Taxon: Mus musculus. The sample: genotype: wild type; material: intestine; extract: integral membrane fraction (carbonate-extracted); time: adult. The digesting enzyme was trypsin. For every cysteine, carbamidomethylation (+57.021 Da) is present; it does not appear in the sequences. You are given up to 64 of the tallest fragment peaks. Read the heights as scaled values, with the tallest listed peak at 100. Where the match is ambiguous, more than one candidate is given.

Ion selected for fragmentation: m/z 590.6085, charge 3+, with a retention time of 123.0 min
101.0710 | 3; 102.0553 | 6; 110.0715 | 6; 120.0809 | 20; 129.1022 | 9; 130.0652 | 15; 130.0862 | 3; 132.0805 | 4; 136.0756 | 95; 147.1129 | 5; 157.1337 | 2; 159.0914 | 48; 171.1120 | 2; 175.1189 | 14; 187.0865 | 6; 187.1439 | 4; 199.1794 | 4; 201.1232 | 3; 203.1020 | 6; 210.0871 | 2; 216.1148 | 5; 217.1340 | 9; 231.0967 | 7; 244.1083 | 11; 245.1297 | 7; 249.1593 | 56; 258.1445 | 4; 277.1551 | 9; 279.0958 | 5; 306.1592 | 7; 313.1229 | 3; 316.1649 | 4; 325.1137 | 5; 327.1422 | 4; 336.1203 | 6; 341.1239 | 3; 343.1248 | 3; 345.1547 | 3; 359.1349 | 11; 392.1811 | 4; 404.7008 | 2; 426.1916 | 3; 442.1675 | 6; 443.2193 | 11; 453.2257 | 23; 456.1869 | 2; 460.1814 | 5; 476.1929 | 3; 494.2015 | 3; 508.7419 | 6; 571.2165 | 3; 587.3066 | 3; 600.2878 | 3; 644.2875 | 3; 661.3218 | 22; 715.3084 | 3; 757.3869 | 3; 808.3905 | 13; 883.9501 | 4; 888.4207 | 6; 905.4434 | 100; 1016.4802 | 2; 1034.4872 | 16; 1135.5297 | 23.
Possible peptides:
  LYDGWTEPFAFHMR (almost certain, 99%)
Formula: C84H112N20O21S
Precursor mass error: +0.3 ppm
Matched intensity: 84%
Bonds covered: 10 of 13
Stretches of unproven order: L1-Y2, G4-W5, A10-F11
Peak assignments:
102.06 immonium E
110.07 immonium H
120.08 immonium F
136.08 immonium Y
159.09 immonium W
175.12 y1
203.10 int(TE-CO)
216.11 int(GW-CO)
217.13 int(PF-CO)
231.10 int(TE)
244.11 int(GW)
245.13 int(PF)
249.16 a2
277.16 b2
279.10 int(YD)
306.16 y2
316.16 int(PFA)
327.14 int(GWT-H2O)
336.12 int(YDG)
345.15 int(GWT)
359.13 int(DGW)
392.18 b3
404.70 y6^2+
426.19 y3-NH3
443.22 y3
453.23 y7^2+
460.18 int(DGWT)
508.74 y8-H2O^2+
600.29 int(PFAFH)
661.32 y5
808.39 y6
888.42 y7-NH3
905.44 y7
1016.48 y8-H2O
1034.49 y8
1135.53 y9